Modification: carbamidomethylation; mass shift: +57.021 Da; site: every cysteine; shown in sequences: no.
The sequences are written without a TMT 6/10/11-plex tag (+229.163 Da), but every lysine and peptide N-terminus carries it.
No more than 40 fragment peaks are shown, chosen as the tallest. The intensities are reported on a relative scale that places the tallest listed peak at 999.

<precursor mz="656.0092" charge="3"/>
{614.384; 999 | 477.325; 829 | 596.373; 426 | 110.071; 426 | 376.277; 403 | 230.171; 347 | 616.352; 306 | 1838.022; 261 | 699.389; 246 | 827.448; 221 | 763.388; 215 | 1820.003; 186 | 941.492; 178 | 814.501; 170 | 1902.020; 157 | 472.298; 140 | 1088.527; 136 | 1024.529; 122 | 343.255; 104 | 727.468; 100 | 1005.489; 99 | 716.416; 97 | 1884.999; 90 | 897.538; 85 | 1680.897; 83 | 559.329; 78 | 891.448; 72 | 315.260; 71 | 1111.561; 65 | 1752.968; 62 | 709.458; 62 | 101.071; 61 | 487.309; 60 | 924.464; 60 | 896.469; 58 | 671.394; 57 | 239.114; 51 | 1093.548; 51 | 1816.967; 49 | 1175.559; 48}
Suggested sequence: LESGM[Oxidation]QNM[Oxidation]SIHTK [secure, 99%]
Explained intensity: 80%; Backbone bonds with an ion: 12 of 12; Measured neutral mass: 1965.006 Da; Order not fixed by the main ion series: none
Explained peaks:
{614.384; 999 (y3) | 477.325; 829 (y2) | 596.373; 426 (y3-H2O) | 110.071; 426 (Imm-H) | 376.277; 403 (y1) | 230.171; 347 (cleaved tag) | 616.352; 306 (b4) | 1838.022; 261 (?) | 699.389; 246 (b5-CH4SO) | 827.448; 221 (b6-CH4SO) | 763.388; 215 (b5) | 1820.003; 186 (?) | 941.492; 178 (b7-CH4SO) | 814.501; 170 (y5) | 1902.020; 157 (?) | 472.298; 140 (b2) | 1088.527; 136 (b8-CH4SO) | 1024.529; 122 (?) | 343.255; 104 (b1) | 727.468; 100 (y4) | 1005.489; 99 (b7) | 716.416; 97 (?) | 1884.999; 90 (?) | 897.538; 85 (y6-CH4SO) | 1680.897; 83 (?) | 559.329; 78 (b3) | 891.448; 72 (b6) | 315.260; 71 (a1) | 1111.561; 65 (?) | 1752.968; 62 (?) | 709.458; 62 (y4-H2O) | 101.071; 61 (Imm-Q) | 487.309; 60 (?) | 924.464; 60 (?) | 896.469; 58 (?) | 671.394; 57 (?) | 239.114; 51 (HT internal) | 1093.548; 51 (?) | 1816.967; 49 (?) | 1175.559; 48 (b9-CH4SO)}

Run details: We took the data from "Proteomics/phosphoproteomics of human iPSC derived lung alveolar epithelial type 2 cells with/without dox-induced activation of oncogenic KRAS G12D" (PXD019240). Derived from Homo sapiens. Cleaved with trypsin. Recorded on Q Exactive HF-X. These are deconvoluted peaks, so an ion of higher charge, the precursor included, can appear at its 1+ m/z.